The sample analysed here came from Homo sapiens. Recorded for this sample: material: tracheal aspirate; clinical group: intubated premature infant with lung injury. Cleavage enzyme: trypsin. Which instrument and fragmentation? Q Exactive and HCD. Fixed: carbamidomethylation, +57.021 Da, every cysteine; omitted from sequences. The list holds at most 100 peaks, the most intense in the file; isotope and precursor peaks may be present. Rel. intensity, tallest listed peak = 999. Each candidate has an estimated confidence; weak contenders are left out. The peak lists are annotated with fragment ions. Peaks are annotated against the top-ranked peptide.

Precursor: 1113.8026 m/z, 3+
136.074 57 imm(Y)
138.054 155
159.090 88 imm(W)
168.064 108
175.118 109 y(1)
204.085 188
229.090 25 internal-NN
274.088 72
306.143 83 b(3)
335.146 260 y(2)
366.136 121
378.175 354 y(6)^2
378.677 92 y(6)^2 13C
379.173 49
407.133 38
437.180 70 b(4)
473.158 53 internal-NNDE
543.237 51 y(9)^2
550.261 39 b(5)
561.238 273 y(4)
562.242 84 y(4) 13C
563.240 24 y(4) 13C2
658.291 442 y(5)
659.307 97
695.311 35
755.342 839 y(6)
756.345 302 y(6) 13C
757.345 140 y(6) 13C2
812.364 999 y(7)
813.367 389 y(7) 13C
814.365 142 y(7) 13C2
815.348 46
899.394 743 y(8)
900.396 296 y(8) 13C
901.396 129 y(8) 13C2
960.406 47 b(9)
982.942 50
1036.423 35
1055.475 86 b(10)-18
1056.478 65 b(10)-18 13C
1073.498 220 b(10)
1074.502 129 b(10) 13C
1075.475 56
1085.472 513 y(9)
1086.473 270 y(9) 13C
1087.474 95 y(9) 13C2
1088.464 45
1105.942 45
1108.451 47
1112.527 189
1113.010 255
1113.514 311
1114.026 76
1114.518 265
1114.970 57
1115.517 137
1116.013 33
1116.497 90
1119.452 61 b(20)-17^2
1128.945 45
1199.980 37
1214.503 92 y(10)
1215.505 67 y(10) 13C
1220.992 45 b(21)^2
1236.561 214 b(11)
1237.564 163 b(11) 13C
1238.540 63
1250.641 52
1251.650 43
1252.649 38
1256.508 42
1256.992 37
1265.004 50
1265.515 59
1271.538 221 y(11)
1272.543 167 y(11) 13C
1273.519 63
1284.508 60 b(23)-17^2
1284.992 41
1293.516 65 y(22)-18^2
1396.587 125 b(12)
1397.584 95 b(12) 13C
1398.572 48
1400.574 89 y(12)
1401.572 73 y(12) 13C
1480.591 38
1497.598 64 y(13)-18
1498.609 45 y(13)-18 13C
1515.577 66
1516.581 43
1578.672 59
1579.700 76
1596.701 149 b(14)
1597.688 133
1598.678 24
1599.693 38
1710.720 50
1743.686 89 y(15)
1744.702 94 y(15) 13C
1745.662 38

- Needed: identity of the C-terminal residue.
  Arginine [R].

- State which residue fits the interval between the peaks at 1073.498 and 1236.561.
  The separation is 163.063, consistent with tyrosine (Y) at residue mass 163.063.

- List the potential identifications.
  GFTMIGEHSIYCTVNNDEGEWSGPPPECR
Confidence: 99%
Competing matches: n/a

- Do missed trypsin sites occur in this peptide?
  No.

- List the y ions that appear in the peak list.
  y1, y2, y4, y5, y6, y7, y8, y9, y10, y11, y12 and y15.